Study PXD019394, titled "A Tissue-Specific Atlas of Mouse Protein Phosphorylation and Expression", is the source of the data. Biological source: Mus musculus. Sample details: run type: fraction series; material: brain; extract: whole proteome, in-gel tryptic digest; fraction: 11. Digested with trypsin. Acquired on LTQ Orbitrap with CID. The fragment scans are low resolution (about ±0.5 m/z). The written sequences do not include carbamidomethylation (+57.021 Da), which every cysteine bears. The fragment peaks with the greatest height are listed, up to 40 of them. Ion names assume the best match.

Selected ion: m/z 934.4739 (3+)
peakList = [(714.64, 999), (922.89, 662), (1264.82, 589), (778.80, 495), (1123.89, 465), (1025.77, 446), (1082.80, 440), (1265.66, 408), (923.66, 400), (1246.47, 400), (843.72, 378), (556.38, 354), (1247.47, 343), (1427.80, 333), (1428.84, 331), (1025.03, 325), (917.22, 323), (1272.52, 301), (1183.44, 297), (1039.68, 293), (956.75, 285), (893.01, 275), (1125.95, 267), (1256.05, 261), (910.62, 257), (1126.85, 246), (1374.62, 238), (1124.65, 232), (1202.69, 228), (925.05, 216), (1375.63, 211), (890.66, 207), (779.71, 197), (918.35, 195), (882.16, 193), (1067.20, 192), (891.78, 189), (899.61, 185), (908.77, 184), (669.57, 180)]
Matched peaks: 556.38: y5 | 669.57: y6 | 714.64: y12++ | 778.80: y13++ | 843.72: y21+++ | 882.16: b14++ | 956.75: y16++ | 1025.03: y17++ | 1039.68: y9 | 1067.20: b17++ | 1082.80: y18++ | 1123.89: b18++ | 1125.95: y19++ | 1183.44: y20++ | 1202.69: y10 | 1246.47: b10 | 1247.47: b10 iso1 | 1264.82: y21++ | 1374.62: b11 | 1375.63: b11 iso1 | 1427.80: y12 | 1428.84: y12 iso1
Rank 1: LCYNSN[Deamidated]HENLKPQYLEQLPAQLK
Posterior probability: 70%
Other candidates: LCYN[Deamidated]SNHENLKPQYLEQLPAQLK (15%); LCYNSNHEN[Deamidated]LKPQYLEQLPAQLK (10%)
Source protein: Glutathione S-transferase Mu 5 (Gstm5, P48774)
Protein's organism: Mus musculus